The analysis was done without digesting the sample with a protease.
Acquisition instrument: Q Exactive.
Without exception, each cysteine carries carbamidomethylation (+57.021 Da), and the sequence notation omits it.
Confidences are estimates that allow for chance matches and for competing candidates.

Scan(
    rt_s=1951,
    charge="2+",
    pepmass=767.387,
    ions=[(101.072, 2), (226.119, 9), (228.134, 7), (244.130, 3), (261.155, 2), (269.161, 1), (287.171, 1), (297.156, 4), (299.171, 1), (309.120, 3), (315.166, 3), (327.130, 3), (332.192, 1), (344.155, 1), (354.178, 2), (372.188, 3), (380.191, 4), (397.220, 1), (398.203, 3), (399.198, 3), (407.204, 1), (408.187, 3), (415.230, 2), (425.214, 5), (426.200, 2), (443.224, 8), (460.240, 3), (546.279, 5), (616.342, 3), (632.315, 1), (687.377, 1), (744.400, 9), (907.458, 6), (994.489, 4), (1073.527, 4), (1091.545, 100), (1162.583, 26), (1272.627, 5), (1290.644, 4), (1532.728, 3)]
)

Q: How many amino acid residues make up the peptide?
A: A total of 16 residues.

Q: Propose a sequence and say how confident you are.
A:
1. GSVQAPSYGARPVSSA (prob. 0.99)

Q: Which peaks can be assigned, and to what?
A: 101.072 is immonium Q, 226.119 is b3-H2O, 228.134 is int VQ, 244.130 is b3, 297.156 is int QAP, 299.171 is int VQA, 315.166 is int SVQ, 354.178 is b4-H2O, 372.188 is b4, 415.230 is a5, 425.214 is b5-H2O, 426.200 is b5-NH3, 443.224 is b5, 460.240 is y5, 546.279 is y11++, 616.342 is y6, 632.315 is int PSYGAR, 687.377 is y7, 744.400 is y8, 907.458 is y9, 994.489 is y10, 1073.527 is y11-H2O, 1091.545 is y11, 1162.583 is y12, 1272.627 is y13-H2O, 1290.644 is y13

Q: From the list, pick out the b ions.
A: b3, b4 and b5.

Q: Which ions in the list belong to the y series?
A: y5, y6, y7, y8, y9, y10, y11, y12 and y13.